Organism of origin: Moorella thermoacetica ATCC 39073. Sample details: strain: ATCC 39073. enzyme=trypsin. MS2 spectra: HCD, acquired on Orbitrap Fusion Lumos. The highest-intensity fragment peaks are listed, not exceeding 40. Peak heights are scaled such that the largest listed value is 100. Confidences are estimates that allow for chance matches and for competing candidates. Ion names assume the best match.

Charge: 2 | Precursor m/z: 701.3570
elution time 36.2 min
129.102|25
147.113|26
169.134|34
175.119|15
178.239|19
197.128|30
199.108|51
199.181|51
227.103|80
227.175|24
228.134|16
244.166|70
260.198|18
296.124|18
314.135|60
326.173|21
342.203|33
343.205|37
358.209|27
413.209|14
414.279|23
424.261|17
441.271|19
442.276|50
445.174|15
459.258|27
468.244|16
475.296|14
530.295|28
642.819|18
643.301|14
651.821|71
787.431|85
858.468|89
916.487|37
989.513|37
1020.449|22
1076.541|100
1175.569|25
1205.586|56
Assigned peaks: 147.113 [y1 +K] | 244.166 [y2 +P] | 358.209 [y3 +N] | 459.258 [y4 +T] | 530.295 [y5 +A] | 787.431 [y8 +SGL] | 858.468 [y9 +A] | 989.513 [y10 +M] | 1076.541 [y11 +S] | 1205.586 [y12 +E] | 651.821 [y13^2 +P] | 197.128 [b2 +VP] | 326.173 [b3 +E] | 413.209 [b4 +S] | 129.102 [y1-18] | 642.819 [y13-18^2] | 169.134 [a2] | 199.108 [int. PE-28] | 227.103 [int. PE] | 296.124 [int. PES-18] | 314.135 [int. PES] | 445.174 [int. PESM]
Top candidate: VPESMASGLATNPK, probability 99%
Mods: none; Chemical formula: C59H100N16O21S; Calculated monoisotopic mass: 1400.6970 Da; Error: +1.8 ppm; Matched intensity: 69%; Bond coverage: 11 of 13